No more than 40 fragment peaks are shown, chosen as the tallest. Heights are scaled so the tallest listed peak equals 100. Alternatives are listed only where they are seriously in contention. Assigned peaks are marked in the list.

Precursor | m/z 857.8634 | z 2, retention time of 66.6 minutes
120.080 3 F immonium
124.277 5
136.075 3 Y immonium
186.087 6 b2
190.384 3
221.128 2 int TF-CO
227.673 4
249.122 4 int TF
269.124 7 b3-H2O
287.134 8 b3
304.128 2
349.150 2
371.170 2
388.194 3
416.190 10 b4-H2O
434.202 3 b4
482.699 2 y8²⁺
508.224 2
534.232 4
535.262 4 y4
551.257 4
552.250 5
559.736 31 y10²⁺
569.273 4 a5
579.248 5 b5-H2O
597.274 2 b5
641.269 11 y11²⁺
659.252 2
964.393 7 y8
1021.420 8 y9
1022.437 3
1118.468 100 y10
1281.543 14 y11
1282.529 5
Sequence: GQTFYPGPGC[+57.0215]DSLC[+57.0215]R, probability 0.99
Formula: C72H107N21O24S2
Calculated mass: 1713.7239 Da
Error: -6.8 ppm
Share of listed intensity explained: 84%
Protein: IgGFc-binding protein (FCGBP, Q9Y6R7)
Neutral mass: 1713.712 Da
Specificity: one end was not made by the enzyme

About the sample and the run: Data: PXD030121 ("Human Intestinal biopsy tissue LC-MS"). Organism(s): Homo sapiens. Conditions of this sample: material: colon biopsy tissue; clinical group: severe ulcerative colitis; treatment: none (no infliximab history). Enzyme used for proteolysis: trypsin. The instrument was Orbitrap Exploris 480, and the fragmentation method was HCD.